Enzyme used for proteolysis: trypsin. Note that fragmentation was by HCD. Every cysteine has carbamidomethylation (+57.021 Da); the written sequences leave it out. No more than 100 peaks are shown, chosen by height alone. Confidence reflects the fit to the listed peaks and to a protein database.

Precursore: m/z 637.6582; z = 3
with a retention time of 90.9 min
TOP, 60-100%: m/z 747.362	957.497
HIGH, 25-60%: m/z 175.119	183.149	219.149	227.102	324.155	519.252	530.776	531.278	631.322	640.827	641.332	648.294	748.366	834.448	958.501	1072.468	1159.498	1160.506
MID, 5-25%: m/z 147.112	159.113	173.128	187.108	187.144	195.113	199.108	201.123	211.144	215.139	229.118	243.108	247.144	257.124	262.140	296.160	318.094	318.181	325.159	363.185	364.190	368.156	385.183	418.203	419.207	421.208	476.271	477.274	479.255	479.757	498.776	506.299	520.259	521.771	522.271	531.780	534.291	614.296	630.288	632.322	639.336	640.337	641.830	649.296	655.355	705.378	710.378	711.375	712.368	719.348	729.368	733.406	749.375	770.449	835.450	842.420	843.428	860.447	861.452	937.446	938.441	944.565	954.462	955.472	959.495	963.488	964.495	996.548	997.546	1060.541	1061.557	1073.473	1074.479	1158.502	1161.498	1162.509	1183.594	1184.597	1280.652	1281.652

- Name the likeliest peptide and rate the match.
  FVAANQPPEPIVETGADR, probability 99%

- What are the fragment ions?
  175.119 (y1); 183.149 (PI-CO internal); 195.113 (PP internal); 199.108 (PE-CO internal); 201.123 (VE-CO internal); 211.144 (PI internal); 219.149 (a2); 227.102 (PE internal); 229.118 (VE internal); 243.108 (NQ internal); 247.144 (b2); 257.124 (AAN internal); 318.181 (b3); 324.155 (PPE internal); 325.159 (PPE internal M+1); 385.183 (AANQ internal); 418.203 (y4); 419.207 (y4 M+1); 421.208 (PPEP internal); 479.255 (y9++); 479.757 (y9++ M+1); 519.252 (y5); 520.259 (y5 M+1); 534.291 (PPEPI internal); 614.296 (b6-NH3); 630.288 (y6-H2O); 631.322 (b6); 632.322 (b6 M+1); 640.827 (y12++); 641.332 (y12++ M+1); 641.830 (y12++ M+2); 648.294 (y6); 649.296 (y6 M+1); 747.362 (y7); 748.366 (y7 M+1); 749.375 (y7 M+2); 860.447 (y8); 861.452 (y8 M+1); 937.446 (b9-NH3); 938.441 (b9-NH3 M+1); 954.462 (b9); 955.472 (b9 M+1); 957.497 (y9); 958.501 (y9 M+1); 1183.594 (y11); 1184.597 (y11 M+1); 1280.652 (y12); 1281.652 (y12 M+1)

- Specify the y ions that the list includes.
  y1, y4, y5, y6, y7, y8, y9, y11 and y12.

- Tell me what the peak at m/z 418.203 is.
  m/z 418.203 is y4: the last 4 residues (GADR), charge 1+.